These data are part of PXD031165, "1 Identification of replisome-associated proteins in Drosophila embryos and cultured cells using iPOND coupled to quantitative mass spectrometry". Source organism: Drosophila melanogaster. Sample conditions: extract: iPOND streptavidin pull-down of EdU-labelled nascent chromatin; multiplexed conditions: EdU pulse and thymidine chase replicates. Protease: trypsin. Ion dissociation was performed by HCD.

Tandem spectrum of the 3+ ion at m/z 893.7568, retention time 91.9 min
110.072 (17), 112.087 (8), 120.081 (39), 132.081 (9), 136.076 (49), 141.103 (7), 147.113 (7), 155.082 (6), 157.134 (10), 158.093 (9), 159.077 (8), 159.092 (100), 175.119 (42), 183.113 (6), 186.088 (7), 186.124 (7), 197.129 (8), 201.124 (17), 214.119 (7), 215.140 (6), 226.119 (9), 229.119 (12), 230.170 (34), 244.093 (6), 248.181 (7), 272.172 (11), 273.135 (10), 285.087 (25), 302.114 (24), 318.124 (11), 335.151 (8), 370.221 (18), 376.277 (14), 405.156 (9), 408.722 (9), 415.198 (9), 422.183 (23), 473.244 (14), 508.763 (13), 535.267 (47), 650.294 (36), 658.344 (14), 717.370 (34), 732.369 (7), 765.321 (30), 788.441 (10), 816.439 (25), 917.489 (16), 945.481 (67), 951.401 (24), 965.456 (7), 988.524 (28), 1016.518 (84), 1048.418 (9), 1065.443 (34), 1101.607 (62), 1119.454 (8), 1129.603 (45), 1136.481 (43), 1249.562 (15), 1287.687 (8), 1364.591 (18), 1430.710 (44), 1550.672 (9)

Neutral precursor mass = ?
2678.249 Da, obtained as 3 × (m/z − 1.00728).

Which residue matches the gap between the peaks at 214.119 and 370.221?
Between the peaks lies a gap of 156.102, matching arginine (R), for which the residue mass is 156.101.

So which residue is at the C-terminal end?
Arginine, written R.

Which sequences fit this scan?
{"NVRPSYVEAIWDIANWDDISC[Carbamidomethyl]R": "99%"}

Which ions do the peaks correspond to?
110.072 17 unknown
112.087 8 Imm-R-NH3
120.081 39 unknown
132.081 9 unknown
136.076 49 Imm-Y
141.103 7 unknown
147.113 7 unknown
155.082 6 unknown
157.134 10 unknown
158.093 9 y1-NH3
159.077 8 unknown
159.092 100 Imm-W
175.119 42 y1
183.113 6 internal IS-H2O
186.088 7 internal AN
186.124 7 a2
197.129 8 unknown
201.124 17 internal IS
214.119 7 b2
215.140 6 unknown
226.119 9 unknown
229.119 12 internal VE
230.170 34 unknown
244.093 6 unknown
248.181 7 unknown
272.172 11 unknown
273.135 10 unknown
285.087 25 unknown
302.114 24 internal WD
318.124 11 y2-NH3
335.151 8 y2
370.221 18 b3
376.277 14 unknown
405.156 9 y3-NH3
408.722 9 b7++
415.198 9 internal IWD
422.183 23 y3
473.244 14 b8++
508.763 13 b9++
535.267 47 y4
650.294 36 y5
658.344 14 b11++
717.370 34 b6
732.369 7 unknown
765.321 30 y6
788.441 10 a7
816.439 25 b7
917.489 16 a8
945.481 67 b8
951.401 24 y7
965.456 7 unknown
988.524 28 a9
1016.518 84 b9
1048.418 9 y8-NH3
1065.443 34 y8
1101.607 62 a10
1119.454 8 y9-NH3
1129.603 45 b10
1136.481 43 y9
1249.562 15 y10
1287.687 8 unknown
1364.591 18 y11
1430.710 44 b12
1550.672 9 y12

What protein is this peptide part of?
Superoxide dismutase [Mn], mitochondrial (Sod2, Q00637), residues 187 to 208.

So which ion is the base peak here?
The ion Imm-W accounts for m/z 159.092: the immonium ion of tryptophan.